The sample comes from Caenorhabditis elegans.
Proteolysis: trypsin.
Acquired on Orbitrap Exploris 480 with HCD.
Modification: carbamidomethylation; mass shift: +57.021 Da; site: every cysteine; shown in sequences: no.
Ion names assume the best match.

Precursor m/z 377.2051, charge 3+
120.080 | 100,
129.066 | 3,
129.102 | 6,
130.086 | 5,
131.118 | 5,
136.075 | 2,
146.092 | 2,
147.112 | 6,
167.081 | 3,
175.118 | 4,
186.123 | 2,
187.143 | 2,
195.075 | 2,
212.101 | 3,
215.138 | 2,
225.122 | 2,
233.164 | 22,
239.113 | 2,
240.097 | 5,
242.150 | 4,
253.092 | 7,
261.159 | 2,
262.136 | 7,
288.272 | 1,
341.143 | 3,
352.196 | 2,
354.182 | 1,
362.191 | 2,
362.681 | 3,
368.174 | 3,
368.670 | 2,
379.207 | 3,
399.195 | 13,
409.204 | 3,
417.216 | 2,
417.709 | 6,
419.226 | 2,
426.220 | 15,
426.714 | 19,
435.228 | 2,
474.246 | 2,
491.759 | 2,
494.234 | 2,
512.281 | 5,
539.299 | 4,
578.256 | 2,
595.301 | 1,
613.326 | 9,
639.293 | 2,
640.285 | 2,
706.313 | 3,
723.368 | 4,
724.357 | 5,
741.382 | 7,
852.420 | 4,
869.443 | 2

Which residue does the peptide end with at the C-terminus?
K, lysine.

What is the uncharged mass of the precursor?
M = (m/z − 1.00728) × 3 = 1128.593 Da.

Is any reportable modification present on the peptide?
No, there is none to report.

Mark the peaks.
* 120.080 = imm F
* 129.102 = y1-H2O
* 130.086 = y1-NH3
* 147.112 = y1
* 187.143 = int. TL-CO
* 215.138 = int. TL
* 233.164 = a2
* 242.150 = int. LQ
* 253.092 = int. HD
* 261.159 = b2
* 262.136 = y2
* 352.196 = int. TLH
* 362.191 = y6-H2O(2+)
* 362.681 = y6-NH3(2+)
* 399.195 = y3
* 426.220 = b7-NH3(2+)
* 426.714 = y7-NH3(2+)
* 435.228 = y7(2+)
* 491.759 = y8(2+)
* 512.281 = y4
* 613.326 = y5
* 723.368 = y6-H2O
* 724.357 = y6-NH3
* 741.382 = y6
* 852.420 = y7-NH3
* 869.443 = y7

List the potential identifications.
FLQQTLHDK
Reliability: secure, 99%